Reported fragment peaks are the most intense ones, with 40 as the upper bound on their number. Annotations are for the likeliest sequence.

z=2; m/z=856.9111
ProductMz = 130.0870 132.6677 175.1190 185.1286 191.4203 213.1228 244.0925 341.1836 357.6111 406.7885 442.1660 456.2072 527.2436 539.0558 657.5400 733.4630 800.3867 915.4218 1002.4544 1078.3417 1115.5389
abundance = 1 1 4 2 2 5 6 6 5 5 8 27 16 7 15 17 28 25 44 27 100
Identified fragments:
175.1190  y1
185.1286  a2
213.1228  b2
244.0925  int(QD)
341.1836  b3
456.2072  b4
527.2436  b5
800.3867  y6
915.4218  y7
1002.4544  y8
1115.5389  y9
Proposed sequence: [Formyl]-ALQDAALSDEYFVSR (85%); something else (15%)
Elemental formula: C75H113N19O27; Calculated mass: 1711.8053 Da; Error: +1.4 ppm; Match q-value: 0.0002; Protein match: Citrate synthase (CHLRE_03g149100v5, A0A2K3DVJ7); Order not shown by the fragments: A1-L2, E10-S14

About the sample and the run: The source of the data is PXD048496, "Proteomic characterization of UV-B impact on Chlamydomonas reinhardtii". The sample comes from Chlamydomonas reinhardtii. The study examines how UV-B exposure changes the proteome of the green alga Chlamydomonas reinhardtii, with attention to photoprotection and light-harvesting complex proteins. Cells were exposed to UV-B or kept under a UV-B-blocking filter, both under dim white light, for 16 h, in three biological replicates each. Proteins were cut into peptides with trypsin. MS/MS acquired on Q Exactive HF.